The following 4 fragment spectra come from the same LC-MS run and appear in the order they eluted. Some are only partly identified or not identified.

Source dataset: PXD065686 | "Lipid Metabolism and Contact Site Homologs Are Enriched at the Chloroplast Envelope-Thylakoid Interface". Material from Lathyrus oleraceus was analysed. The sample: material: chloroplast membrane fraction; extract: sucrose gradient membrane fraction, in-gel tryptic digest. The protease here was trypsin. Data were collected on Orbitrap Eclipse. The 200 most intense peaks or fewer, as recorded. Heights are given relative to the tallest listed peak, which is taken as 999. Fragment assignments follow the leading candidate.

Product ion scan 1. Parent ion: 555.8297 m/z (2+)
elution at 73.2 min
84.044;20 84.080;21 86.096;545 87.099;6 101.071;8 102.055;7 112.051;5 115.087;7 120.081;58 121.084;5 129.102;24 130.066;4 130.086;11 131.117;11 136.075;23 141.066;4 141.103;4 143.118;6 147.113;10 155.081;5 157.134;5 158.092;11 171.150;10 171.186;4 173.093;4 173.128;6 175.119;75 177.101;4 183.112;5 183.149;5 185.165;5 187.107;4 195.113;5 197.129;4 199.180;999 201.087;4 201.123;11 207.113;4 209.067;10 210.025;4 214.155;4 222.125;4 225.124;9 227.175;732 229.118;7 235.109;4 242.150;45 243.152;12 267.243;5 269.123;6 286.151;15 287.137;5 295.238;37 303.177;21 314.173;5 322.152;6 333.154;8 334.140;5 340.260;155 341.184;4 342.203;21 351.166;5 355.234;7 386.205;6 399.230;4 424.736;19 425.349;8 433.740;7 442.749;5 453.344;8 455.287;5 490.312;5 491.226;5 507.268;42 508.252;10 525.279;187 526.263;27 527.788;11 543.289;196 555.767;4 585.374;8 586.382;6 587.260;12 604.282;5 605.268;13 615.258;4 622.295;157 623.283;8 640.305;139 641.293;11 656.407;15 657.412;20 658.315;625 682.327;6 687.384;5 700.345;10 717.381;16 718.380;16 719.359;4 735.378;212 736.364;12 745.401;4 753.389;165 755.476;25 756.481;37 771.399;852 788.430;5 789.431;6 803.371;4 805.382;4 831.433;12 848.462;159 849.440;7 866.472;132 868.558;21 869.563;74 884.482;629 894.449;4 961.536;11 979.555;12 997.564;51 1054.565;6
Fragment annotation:
- imm(E-H2O), 84.044
- imm(L/I), 86.096
- imm(L/I)+i, 87.099
- imm(Q), 101.071
- imm(E), 102.055
- y1-NH3, 158.092
- y1, 175.119
- a2, 199.180
- b2, 227.175
- y2-NH3, 286.151
- y2, 303.177
- b3, 340.260
- y6^2, 386.205
- a4, 425.349
- y7-H2O^2, 433.740
- y7^2, 442.749
- b4, 453.344
- y5-H2O, 640.305
- y5-NH3, 641.293
- y5, 658.315
- y6-H2O, 753.389
- y6, 771.399
- y7-H2O, 866.472
- y7, 884.482
- y8-H2O, 979.555
- y8, 997.564
Candidate sequences: {"ILIIPEQ[Deamidated]QR": "70%", "something else": "30%"}

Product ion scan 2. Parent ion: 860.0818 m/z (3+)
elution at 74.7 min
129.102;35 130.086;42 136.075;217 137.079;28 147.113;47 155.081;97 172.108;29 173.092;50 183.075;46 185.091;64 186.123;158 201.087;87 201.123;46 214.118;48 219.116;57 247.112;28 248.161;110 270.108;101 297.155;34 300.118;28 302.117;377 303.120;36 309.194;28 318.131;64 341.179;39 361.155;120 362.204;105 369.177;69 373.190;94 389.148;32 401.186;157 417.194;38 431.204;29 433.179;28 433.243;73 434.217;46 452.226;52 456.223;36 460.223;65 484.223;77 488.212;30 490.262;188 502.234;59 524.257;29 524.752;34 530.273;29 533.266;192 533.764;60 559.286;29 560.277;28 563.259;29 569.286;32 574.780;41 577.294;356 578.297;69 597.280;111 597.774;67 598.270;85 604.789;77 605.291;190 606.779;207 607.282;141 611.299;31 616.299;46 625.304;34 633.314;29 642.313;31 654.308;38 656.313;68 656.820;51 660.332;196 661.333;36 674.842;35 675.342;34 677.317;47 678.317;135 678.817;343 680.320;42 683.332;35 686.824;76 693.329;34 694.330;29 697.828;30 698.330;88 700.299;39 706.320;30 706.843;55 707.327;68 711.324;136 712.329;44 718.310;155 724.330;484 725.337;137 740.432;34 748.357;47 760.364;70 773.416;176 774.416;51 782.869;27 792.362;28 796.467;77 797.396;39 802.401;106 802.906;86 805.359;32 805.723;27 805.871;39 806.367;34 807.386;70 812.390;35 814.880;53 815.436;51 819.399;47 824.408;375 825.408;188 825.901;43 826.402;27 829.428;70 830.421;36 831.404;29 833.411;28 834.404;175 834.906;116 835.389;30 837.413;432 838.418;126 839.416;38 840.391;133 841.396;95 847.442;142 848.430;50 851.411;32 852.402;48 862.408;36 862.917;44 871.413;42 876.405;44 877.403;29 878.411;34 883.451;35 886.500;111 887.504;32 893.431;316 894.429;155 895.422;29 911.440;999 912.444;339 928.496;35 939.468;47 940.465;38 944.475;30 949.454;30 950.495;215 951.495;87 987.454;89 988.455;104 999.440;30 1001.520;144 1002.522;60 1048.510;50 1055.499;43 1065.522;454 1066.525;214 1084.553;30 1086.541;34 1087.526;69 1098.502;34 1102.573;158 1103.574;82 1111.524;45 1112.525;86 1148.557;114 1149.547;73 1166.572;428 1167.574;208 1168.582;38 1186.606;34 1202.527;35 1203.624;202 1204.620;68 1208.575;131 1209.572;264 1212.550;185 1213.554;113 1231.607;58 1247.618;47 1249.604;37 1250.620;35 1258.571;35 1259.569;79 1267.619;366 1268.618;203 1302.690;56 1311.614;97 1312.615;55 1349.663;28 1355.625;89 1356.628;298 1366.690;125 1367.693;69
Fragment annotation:
- y1-H2O, 129.102
- y1-NH3, 130.086
- y1, 147.113
- y3-NH3^2, 173.092
- a2, 186.123
- b2, 214.118
- y2, 248.161
- int(TTD-H2O), 300.118
- int(TTD), 318.131
- y3, 362.204
- y4, 433.243
- int(HNLS), 452.226
- y5, 490.262
- y10-H2O^2, 524.257
- y10-NH3^2, 524.752
- y10^2, 533.266
- y10^2+i, 533.764
- y6-H2O, 559.286
- y11-H2O^2, 574.780
- y6, 577.294
- y6+i, 578.297
- b11-H2O^2, 597.774
- b11-NH3^2, 598.270
- b11^2, 606.779
- b11^2+i, 607.282
- y12-H2O^2, 625.304
- b12^2, 656.313
- b12^2+i, 656.820
- y7-CH4SO, 660.332
- y7-CH4SO+i, 661.333
- y13-H2O^2, 674.842
- y13-H2O^2+i, 675.342
- b13-H2O^2, 697.828
- b13-NH3^2, 698.330
- y7-H2O, 706.320
- b13^2, 706.843
- y7, 724.330
- y7+i, 725.337
- b14-H2O^2, 748.357
- y8-CH4SO, 773.416
- y8-CH4SO+i, 774.416
- b15-H2O^2, 805.871
- b15-H2O^2+i, 806.367
- b15^2, 814.880
- y8-H2O, 819.399
- y8, 837.413
- y8+i, 838.418
- y8+2i, 839.416
- b16-H2O^2, 862.408
- b16-H2O^2+i, 862.917
- b16^2, 871.413
- y9-CH4SO, 886.500
- y9-CH4SO+i, 887.504
- y9, 950.495
- y9+i, 951.495
- y10-CH4SO, 1001.520
- y10-CH4SO+i, 1002.522
- y10, 1065.522
- y10+i, 1066.525
- y11-CH4SO, 1102.573
- y11-CH4SO+i, 1103.574
- y11-H2O, 1148.557
- y11, 1166.572
- y11+i, 1167.574
- y11+2i, 1168.582
- y12-CH4SO, 1203.624
- y12-CH4SO+i, 1204.620
- b11, 1212.550
- b11+i, 1213.554
- y12-H2O, 1249.604
- y12, 1267.619
- y12+i, 1268.618
- y13-CH4SO, 1302.690
- b12, 1311.614
- b12+i, 1312.615
- y13-NH3, 1349.663
- y13, 1366.690
- y13+i, 1367.693
Candidate sequences: {"NVM[Dioxidation]VHNLSPGMVTTDLLM[Oxidation]SGANTK": "65%", "NVMVHNLSPGM[Dioxidation]VTTDLLM[Oxidation]SGANTK": "15%", "something else": "20%"}

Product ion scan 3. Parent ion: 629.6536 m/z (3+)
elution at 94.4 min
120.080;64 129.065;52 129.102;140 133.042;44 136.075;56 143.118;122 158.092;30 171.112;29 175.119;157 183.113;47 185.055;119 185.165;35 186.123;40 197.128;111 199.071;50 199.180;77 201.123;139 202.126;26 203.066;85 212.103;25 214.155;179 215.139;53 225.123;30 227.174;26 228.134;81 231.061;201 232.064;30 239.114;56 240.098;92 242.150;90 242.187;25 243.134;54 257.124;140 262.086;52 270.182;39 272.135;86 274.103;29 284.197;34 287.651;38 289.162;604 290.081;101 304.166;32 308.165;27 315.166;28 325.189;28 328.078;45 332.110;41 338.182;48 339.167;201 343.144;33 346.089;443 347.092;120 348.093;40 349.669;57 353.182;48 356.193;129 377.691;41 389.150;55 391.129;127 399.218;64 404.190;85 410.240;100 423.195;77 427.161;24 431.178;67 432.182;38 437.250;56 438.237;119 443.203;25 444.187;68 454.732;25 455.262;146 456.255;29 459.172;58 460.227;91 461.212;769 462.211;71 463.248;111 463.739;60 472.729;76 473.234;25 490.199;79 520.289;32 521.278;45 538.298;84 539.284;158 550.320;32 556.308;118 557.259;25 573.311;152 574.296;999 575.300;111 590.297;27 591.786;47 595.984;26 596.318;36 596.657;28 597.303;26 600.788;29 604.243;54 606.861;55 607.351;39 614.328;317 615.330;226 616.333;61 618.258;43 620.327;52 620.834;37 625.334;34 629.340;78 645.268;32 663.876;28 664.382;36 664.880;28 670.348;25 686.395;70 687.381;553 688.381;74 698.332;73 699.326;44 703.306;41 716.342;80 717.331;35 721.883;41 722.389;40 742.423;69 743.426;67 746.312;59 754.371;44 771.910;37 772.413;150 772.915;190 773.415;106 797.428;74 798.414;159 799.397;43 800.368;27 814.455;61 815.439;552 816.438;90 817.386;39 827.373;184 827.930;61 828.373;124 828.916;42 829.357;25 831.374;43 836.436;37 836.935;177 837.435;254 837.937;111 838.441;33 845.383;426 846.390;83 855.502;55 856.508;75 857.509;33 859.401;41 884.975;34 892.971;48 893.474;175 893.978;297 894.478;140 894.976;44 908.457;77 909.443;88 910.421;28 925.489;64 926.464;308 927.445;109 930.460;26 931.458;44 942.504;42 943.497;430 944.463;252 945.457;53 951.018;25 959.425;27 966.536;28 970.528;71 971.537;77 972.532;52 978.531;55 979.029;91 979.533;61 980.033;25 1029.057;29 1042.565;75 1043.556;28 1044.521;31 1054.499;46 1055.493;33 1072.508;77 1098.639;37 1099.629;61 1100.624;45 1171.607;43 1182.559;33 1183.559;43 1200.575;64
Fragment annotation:
- imm(C(cam)), 133.042
- int(LG-CO), 143.118
- y1-NH3, 158.092
- int(LG), 171.112
- y1, 175.119
- int(VT-H2O), 183.113
- int(LL-CO), 199.180
- int(VT), 201.123
- int(VT)+i, 202.126
- a2, 214.155
- b2-NH3, 225.123
- int(LL), 227.174
- int(IN), 228.134
- b2, 242.150
- int(QQ), 257.124
- int(TC[Carbamidomethyl]), 262.086
- y2-NH3, 272.135
- int(LLG), 284.197
- y5^2, 287.651
- y2, 289.162
- int(C[Carbamidomethyl]E), 290.081
- int(NVT), 315.166
- b3-H2O, 338.182
- b3-NH3, 339.167
- b3, 356.193
- int(C[Carbamidomethyl]EV), 389.150
- int(TC[Carbamidomethyl]E), 391.129
- y3, 404.190
- b4-H2O, 437.250
- b4-NH3, 438.237
- y4-H2O, 443.203
- y4-NH3, 444.187
- b4, 455.262
- y4, 461.212
- y4+i, 462.211
- y8-NH3^2, 463.739
- int(VTC[Carbamidomethyl]E), 490.199
- b5-H2O, 538.298
- b5-NH3, 539.284
- b5, 556.308
- y5, 574.296
- y5+i, 575.300
- y6-NH3, 670.348
- y6, 687.381
- y6+i, 688.381
- b6-H2O, 698.332
- b6, 716.342
- y7-NH3, 798.414
- y7, 815.439
- y7+i, 816.438
- a7, 817.386
- b7-H2O, 827.373
- b7-H2O+i, 828.373
- b7, 845.383
- b7+i, 846.390
- y8-NH3, 926.464
- y8, 943.497
- y9, 1042.565
- a9, 1044.521
- b9-H2O, 1054.499
- b9-H2O+i, 1055.493
- b9, 1072.508
- y10, 1171.607
- b10-H2O, 1182.559
- b10-H2O+i, 1183.559
- b10, 1200.575
Candidate sequences: {"QINVTC[Carbamidomethyl]EVQQLLGN[Deamidated]NR": "98%"}

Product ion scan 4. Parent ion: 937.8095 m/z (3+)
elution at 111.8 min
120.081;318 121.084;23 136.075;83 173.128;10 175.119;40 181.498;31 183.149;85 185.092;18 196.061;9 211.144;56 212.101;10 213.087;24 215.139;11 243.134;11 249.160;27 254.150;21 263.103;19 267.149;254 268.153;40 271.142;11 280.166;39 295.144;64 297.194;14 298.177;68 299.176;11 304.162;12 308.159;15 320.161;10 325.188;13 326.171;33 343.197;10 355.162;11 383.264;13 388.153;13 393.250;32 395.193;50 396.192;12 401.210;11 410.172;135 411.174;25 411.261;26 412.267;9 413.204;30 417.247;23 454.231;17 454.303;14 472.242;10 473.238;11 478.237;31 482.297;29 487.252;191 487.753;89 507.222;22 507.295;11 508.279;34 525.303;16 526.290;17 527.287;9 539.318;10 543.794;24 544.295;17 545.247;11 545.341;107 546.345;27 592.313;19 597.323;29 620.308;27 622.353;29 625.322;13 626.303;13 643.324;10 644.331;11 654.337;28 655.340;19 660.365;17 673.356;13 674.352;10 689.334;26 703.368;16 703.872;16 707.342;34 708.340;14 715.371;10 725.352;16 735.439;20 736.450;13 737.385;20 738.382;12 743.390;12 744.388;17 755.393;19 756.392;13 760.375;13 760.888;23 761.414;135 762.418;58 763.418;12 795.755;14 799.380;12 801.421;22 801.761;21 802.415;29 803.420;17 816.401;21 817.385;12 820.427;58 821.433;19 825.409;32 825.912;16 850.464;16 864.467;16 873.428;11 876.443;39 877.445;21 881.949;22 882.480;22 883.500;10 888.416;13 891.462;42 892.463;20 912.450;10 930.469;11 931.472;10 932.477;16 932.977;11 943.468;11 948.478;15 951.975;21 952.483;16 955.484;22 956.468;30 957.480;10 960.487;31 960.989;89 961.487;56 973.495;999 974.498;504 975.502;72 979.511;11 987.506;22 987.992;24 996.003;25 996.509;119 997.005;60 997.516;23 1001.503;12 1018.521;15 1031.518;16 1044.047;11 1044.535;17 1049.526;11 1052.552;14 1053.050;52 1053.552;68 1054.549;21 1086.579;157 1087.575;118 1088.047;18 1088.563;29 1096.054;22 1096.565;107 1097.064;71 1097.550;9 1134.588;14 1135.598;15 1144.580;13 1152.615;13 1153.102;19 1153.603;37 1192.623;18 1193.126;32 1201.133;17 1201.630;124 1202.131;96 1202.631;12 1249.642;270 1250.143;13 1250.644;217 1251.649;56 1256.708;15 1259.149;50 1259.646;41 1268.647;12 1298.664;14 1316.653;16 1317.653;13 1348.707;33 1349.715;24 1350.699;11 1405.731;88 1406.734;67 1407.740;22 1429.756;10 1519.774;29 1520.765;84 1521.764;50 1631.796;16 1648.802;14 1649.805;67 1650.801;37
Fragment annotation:
- imm(F), 120.081
- imm(F)+i, 121.084
- imm(Y), 136.075
- y1, 175.119
- int(PL-CO), 183.149
- int(DP-CO), 185.092
- int(PL), 211.144
- int(DP), 213.087
- int(TI), 215.139
- int(IE), 243.134
- int(FD), 263.103
- a2, 267.149
- a2+i, 268.153
- int(PLS-H2O), 280.166
- b2, 295.144
- int(PLS), 298.177
- y2, 304.162
- int(GVY), 320.161
- int(DPL), 326.171
- int(LAGT), 343.197
- b3, 410.172
- b3+i, 411.174
- int(PLSL), 411.261
- int(PLSL)+i, 412.267
- int(DPLS), 413.204
- y3, 417.247
- int(FDPL), 473.238
- int(PLSLA), 482.297
- y8^2, 487.252
- y8^2+i, 487.753
- b4, 507.222
- int(PLSLAG), 539.318
- y9^2, 543.794
- y9^2+i, 544.295
- y4, 545.341
- y4+i, 546.345
- a5, 592.313
- b5, 620.308
- y10^2, 625.322
- y5, 660.365
- b6-H2O, 689.334
- y12^2, 703.368
- y12^2+i, 703.872
- b6, 707.342
- b6+i, 708.340
- y6-NH3, 744.388
- y13^2, 760.888
- y6, 761.414
- y6+i, 762.418
- y6+2i, 763.418
- y22^3, 801.421
- y22^3+i, 801.761
- b7-H2O, 802.415
- b7-H2O+i, 803.420
- y14-H2O^2, 816.401
- b7, 820.427
- b7+i, 821.433
- y14^2, 825.409
- y14^2+i, 825.912
- y15-NH3^2, 873.428
- y7, 876.443
- y7+i, 877.445
- y15^2, 881.949
- b8, 891.462
- b8+i, 892.463
- b9-H2O, 930.469
- b9-H2O+i, 931.472
- y16^2, 932.477
- y16^2+i, 932.977
- b9, 948.478
- y17-H2O^2, 951.975
- y17-H2O^2+i, 952.483
- y8-H2O, 955.484
- y8-NH3, 956.468
- y17^2, 960.989
- y17^2+i, 961.487
- y8, 973.495
- y8+i, 974.498
- y8+2i, 975.502
- y18-H2O^2, 987.506
- y18-NH3^2, 987.992
- y18^2, 996.509
- y18^2+i, 997.005
- b10-H2O, 1031.518
- y19-H2O^2, 1044.047
- y19-NH3^2, 1044.535
- b10, 1049.526
- y19^2, 1053.050
- y19^2+i, 1053.552
- y9, 1086.579
- y9+i, 1087.575
- y20-NH3^2, 1088.047
- y20^2, 1096.565
- y20^2+i, 1097.064
- y21-NH3^2, 1144.580
- y21^2, 1153.102
- y21^2+i, 1153.603
- y22-H2O^2, 1192.623
- y22-NH3^2, 1193.126
- y22^2, 1201.630
- y22^2+i, 1202.131
- y22^2+2i, 1202.631
- y10, 1249.642
- y10+i, 1250.644
- y10+2i, 1251.649
- y23^2, 1259.149
- y23^2+i, 1259.646
- y11, 1348.707
- y11+i, 1349.715
- y12, 1405.731
- y12+i, 1406.734
- y12+2i, 1407.740
- y13, 1520.765
- y13+i, 1521.764
- y14-H2O, 1631.796
- y14, 1649.805
- y14+i, 1650.801
Candidate sequences: {"FFDPLSLAGTIEN[Deamidated]GVYIPDTDKLER": "99%"}